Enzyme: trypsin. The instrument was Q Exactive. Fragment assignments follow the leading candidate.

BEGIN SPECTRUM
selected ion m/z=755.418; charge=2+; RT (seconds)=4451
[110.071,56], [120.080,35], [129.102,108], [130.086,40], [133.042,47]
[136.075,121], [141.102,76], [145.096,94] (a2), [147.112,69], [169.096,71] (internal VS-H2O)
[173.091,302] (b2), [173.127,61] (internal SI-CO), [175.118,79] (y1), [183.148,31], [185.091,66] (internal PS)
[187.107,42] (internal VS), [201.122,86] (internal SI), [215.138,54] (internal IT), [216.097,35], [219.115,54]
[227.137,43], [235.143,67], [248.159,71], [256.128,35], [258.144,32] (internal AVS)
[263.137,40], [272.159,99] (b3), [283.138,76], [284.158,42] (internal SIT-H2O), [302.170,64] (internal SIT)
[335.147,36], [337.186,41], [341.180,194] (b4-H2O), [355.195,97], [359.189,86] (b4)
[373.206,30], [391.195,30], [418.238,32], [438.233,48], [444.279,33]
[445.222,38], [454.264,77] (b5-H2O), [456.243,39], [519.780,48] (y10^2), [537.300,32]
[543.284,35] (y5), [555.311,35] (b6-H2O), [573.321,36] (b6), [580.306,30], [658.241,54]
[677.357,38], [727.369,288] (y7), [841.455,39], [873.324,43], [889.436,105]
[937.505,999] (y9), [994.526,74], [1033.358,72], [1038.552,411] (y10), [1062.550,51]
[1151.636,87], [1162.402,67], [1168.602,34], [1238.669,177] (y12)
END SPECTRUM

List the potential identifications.
TAVSITPLPSPSPSR (firm)

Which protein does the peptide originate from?
BAR/IMD domain-containing adapter protein 2-like 1 (BAIAP2L1, A0A671XGS5), residues 247 to 261.

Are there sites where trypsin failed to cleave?
Missed sites: 0.

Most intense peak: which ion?
The peak at m/z 937.505 is y9: the last 9 residues (PLPSPSPSR), charge 1+.